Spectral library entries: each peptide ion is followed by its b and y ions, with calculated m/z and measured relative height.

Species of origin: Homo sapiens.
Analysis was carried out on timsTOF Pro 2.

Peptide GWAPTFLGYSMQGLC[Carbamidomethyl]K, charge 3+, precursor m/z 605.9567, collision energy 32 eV
(244.108 100) b_2, (307.143 84) y_2, (315.145 65) b_3, (420.228 49) y_3, (477.249 27) y_4, (605.308 55) y_5
(660.314 33) b_6, (736.348 45) y_6, (751.363 42) y_13²⁺, (773.398 68) b_7, (786.881 46) y_14²⁺, (823.380 39) y_7
(830.420 43) b_8, (986.443 49) y_8, (1043.465 34) y_9, (1156.549 9) y_10

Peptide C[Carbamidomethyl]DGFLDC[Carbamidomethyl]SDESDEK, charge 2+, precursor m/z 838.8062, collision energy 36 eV
(276.065 73) b_2, (276.155 95) y_2, (333.086 79) b_3, (391.182 84) y_3, (478.214 25) y_4, (480.155 100) b_4
(593.239 46) b_5, (607.257 54) y_5, (708.266 50) b_6, (722.284 38) y_6, (809.316 37) y_7, (868.296 18) b_7
(955.328 54) b_8, (969.347 43) y_8, (1084.374 62) y_9, (1197.458 66) y_10, (1199.398 44) b_10, (1344.526 50) y_11
(1401.457 53) b_12, (1401.547 50) y_12, (1516.574 38) y_13

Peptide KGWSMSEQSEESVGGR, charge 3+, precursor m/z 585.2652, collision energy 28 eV
(289.162 24) y_3, (339.157 30) b_6²⁺, (372.203 20) b_3, (388.230 53) y_4, (459.235 51) b_4, (475.262 69) y_5
(511.224 61) b_9²⁺, (575.745 27) b_10²⁺, (590.276 45) b_5, (604.305 100) y_6, (677.308 42) b_6, (683.783 19) b_12²⁺
(733.317 31) b_13²⁺, (733.348 14) y_7, (790.338 45) b_15²⁺, (806.350 46) b_7, (820.380 39) y_8, (934.409 26) b_8
(948.438 21) y_9, (1021.441 18) b_9, (1150.483 24) b_10

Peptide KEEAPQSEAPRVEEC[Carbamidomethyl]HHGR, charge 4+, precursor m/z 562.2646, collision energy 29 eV
(369.199 45) y_3, (387.187 21) b_3, (398.169 45) y_6²⁺, (450.209 49) b_8²⁺, (458.225 78) b_4, (506.258 20) y_4
(555.277 22) b_5, (612.304 13) b_11²⁺, (638.802 40) y_10²⁺, (666.289 20) y_5, (674.320 44) y_11²⁺, (683.336 53) b_6
(726.360 38) b_13²⁺, (738.842 71) y_12²⁺, (770.368 30) b_7, (782.358 100) y_13²⁺, (790.881 36) b_14²⁺, (795.331 12) y_6
(846.387 55) y_14²⁺, (870.896 30) b_15²⁺, (894.913 33) y_15²⁺, (899.411 10) b_8, (924.374 4) y_7, (930.432 51) y_16²⁺

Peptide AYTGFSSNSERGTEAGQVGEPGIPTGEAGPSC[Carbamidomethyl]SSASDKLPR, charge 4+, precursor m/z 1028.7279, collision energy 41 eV
(393.177 18) b_4, (540.245 10) b_5, (627.277 31) b_6, (652.817 34) y_12²⁺, (679.802 38) b_13²⁺, (681.328 20) y_13²⁺
(715.410 24) y_6, (716.846 34) y_14²⁺, (744.323 26) b_14²⁺, (779.842 16) b_15²⁺, (786.447 12) y_7, (808.353 20) b_16²⁺
(809.878 7) y_16²⁺, (828.352 16) b_8, (872.382 32) b_17²⁺, (873.479 14) y_8, (908.928 42) y_18²⁺, (921.916 15) b_18²⁺
(950.427 21) b_19²⁺, (993.981 27) y_20²⁺, (1014.948 24) b_20²⁺, (1042.507 68) y_21²⁺, (1091.985 21) b_22²⁺, (1107.029 18) y_22²⁺
(1135.540 100) y_23²⁺, (1148.527 18) b_23²⁺, (1185.074 29) y_24²⁺, (1277.614 29) y_26²⁺, (1304.626 15) y_12, (1361.648 3) y_13
(1377.654 18) y_28²⁺, (1618.749 21) y_16